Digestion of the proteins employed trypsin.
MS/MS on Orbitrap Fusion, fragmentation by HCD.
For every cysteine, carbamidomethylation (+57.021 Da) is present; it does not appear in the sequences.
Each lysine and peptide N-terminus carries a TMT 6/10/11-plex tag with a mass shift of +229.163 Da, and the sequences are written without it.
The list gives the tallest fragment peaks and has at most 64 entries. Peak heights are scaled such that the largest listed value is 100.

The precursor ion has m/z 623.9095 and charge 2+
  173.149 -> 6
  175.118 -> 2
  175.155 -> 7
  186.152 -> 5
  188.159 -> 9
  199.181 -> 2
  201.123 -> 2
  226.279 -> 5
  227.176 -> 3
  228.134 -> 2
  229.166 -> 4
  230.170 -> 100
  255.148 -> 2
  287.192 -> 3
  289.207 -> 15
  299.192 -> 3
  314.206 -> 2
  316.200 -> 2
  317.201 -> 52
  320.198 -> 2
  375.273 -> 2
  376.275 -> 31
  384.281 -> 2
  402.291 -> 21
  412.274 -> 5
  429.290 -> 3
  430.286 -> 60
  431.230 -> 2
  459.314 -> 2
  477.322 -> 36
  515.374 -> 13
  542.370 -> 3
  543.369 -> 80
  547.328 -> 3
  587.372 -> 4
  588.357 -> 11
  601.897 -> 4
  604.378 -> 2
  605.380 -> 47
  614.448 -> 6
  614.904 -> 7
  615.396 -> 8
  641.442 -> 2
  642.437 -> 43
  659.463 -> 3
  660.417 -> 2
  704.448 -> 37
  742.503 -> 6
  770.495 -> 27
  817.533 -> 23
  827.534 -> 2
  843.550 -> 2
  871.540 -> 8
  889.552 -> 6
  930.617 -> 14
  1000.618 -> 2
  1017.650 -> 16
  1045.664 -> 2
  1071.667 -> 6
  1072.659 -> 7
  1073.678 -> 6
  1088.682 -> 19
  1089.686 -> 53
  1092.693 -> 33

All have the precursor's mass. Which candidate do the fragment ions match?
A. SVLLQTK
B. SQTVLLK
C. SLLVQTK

C - SLLVQTK. Number of matched b and y ions: 8 for A, 4 for B and 12 for C.

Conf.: 0.99
Peak annotations:
- internal LL-CO, 199.181
- internal LL, 227.176
- internal VQ, 228.134
- tag ion, 230.170
- a1, 289.207
- b1, 317.201
- y1, 376.275
- a2, 402.291
- b2-H2O, 412.274
- b2, 430.286
- y2-H2O, 459.314
- y2, 477.322
- a3, 515.374
- b3, 543.369
- y3-H2O, 587.372
- y3-NH3, 588.357
- y3, 605.380
- p-H2O²⁺, 614.904
- p-NH3²⁺, 615.396
- b4, 642.437
- y4, 704.448
- a5, 742.503
- b5, 770.495
- y5, 817.533
- a6, 843.550
- b6, 871.540
- y6, 930.617